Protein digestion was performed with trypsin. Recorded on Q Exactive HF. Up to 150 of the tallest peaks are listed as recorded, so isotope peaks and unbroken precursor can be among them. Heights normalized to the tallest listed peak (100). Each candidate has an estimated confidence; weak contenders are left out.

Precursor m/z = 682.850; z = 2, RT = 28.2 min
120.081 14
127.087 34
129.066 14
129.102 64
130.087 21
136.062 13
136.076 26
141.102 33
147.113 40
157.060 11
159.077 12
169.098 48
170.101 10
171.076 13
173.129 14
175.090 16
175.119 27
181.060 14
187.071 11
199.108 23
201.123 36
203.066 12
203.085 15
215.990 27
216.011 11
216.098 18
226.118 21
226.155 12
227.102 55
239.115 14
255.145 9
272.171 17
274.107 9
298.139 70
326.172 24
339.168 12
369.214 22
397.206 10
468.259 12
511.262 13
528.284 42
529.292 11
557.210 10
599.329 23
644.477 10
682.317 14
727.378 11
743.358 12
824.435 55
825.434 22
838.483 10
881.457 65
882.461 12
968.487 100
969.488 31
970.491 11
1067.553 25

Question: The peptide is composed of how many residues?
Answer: Peptide length = 16 residues.

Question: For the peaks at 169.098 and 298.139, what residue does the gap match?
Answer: The spacing comes out at 129.041. That corresponds to glutamate (E), residue mass 129.043.

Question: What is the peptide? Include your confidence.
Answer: APEVSGPGAAPGAGAR
Conf.: 0.99

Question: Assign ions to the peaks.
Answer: 968.487 (y12), 298.139 (b3), 881.457 (y11), 824.435 (y10), 227.102 (PE internal), 169.098 (b2), 528.284 (y6), 141.102 (a2), 969.488 (y12 iso1), 175.119 (y1), 1067.553 (y13), 326.172 (PEV internal), 199.108 (PE-CO internal), 599.329 (y7), 825.434 (y10 iso1), 369.214 (a4), 226.118 (PGA internal), 129.066 (GA internal), 511.262 (y6-NH3), 882.461 (y11 iso1), 529.292 (y6 iso1), 970.491 (y12 iso2), 727.378 (y9), 170.101 (b2 iso1), 397.206 (b4)